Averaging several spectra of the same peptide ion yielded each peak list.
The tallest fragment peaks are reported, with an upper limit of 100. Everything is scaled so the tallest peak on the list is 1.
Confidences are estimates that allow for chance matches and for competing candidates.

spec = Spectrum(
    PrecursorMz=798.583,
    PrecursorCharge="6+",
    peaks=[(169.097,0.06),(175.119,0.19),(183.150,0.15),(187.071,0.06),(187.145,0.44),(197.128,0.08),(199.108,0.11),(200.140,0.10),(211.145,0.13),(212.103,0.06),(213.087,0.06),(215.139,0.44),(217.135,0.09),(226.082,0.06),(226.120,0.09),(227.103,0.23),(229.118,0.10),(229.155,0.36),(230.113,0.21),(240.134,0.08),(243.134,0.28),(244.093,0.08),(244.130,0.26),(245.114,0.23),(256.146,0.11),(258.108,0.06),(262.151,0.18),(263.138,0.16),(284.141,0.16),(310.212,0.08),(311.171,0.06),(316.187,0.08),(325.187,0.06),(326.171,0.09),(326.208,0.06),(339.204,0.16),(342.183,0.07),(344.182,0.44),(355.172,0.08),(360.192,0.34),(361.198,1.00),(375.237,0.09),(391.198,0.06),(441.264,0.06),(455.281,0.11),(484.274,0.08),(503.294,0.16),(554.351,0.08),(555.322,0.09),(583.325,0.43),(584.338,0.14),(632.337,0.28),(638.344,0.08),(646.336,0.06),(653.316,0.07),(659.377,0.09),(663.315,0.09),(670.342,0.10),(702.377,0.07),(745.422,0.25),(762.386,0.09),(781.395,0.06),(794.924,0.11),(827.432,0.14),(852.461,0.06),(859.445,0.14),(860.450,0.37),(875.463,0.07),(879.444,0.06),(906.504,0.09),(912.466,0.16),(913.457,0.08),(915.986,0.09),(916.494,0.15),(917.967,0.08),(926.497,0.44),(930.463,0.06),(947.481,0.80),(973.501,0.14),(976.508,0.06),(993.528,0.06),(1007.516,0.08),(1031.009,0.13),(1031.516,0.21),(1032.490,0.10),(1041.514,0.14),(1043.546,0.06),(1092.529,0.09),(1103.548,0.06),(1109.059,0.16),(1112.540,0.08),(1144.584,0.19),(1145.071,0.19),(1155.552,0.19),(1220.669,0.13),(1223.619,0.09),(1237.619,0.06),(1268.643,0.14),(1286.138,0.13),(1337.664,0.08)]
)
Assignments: 175.119 (y(1) +R); 361.198 (y(2) +W); 632.337 (y(4) +RD); 702.377 (y(12)²⁺); 794.924 (y(14)²⁺ +NA); 859.445 (y(15)²⁺ +E); 915.986 (y(16)²⁺ +I); 973.501 (y(17)²⁺ +D); 1031.009 (y(18)²⁺ +D); 1109.059 (y(20)²⁺ +GV); 1144.584 (y(21)²⁺ +A); 1237.619 (y(22)²⁺ +W); 1286.138 (y(23)²⁺ +P); 215.139 (b(2) +TI); 316.187 (b(3) +T); 484.274 (b(5) +PA); 906.504 (b(9)); 993.528 (b(10) +S); 1220.669 (b(12) +IN); 1031.516 (y(9)-H2O); 1032.490 (y(9)-NH3); 197.128 (b(2)-H2O); 1043.546 (b(21)-NH3²⁺); 187.145 (a(2)); 212.103 (int(ATG-H2O)); 230.113 (int(ATG)); 310.212 (int(VLP)); 325.187 (int(INP)); 355.172 (int(PWA)); 916.494 (y(16)²⁺ 13C); 1145.071 (y(21)²⁺ 13C)
Best match: TITPATHAISINPATGEQLSVLPWAGVDDIENALQLAAAGFRDWR
Estimated confidence: 90%
Next best: -
Modified residues: none
Molecular formula: C214H333N59O66
Intensity explained: 35%
Order taken from the database: T1-I2, P4-A5, T6-I9, I11-N12, P13-L22, G26-V27, N32-A33, L34-F41, R42-D43

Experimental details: Material from Escherichia coli was analysed. Peptides were fragmented with HCD.